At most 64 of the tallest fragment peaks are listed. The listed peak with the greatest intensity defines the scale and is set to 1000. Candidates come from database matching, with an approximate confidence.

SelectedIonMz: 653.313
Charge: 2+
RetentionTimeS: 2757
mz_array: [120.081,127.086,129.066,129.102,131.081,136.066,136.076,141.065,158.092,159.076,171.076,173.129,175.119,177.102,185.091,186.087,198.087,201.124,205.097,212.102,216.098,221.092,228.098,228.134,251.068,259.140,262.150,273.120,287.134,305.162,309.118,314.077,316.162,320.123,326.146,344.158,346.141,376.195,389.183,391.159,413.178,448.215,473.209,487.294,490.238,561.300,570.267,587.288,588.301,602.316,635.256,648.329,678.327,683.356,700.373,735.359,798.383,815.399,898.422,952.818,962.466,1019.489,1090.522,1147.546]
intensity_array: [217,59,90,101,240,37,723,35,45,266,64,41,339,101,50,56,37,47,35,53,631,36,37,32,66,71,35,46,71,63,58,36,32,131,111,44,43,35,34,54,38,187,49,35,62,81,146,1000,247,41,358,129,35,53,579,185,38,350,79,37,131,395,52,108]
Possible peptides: {"SAGAGFDLPNNSR": "secure"}
Explained intensity: 65%; Bonds covered: 11 of 12; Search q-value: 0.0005; From protein: Formate dehydrogenase (GCM10007049_16520, A0A918PW10); Protein's organism: Echinicola pacifica; Measured neutral mass: 1304.611 Da; Order not fixed by the main ion series: S1-A2
Peak assignments: immonium F (120.081), internal AG (129.066), a2 (131.081), b2-18 (141.065), y1-17 (158.092), b2 (159.076), y1 (175.119), internal GF-28 (177.102), internal GAG (186.087), b3-18 (198.087), internal GF (205.097), internal PN (212.102), b3 (216.098), a4 (259.140), y2 (262.150), b4 (287.134), a5 (316.162), internal GFD (320.123), b5-18 (326.146), b5 (344.158), y3 (376.195), internal AGFD (391.159), internal PNNS (413.178), b6-18 (473.209), y4 (490.238), y5-17 (570.267), y5 (587.288), y6 (700.373), b9-18 (798.383), y7 (815.399), y8 (962.466), y9 (1019.489), y10 (1090.522), y11 (1147.546)

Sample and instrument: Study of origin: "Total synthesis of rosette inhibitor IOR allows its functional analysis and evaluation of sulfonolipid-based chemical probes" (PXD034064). The protease used was trypsin.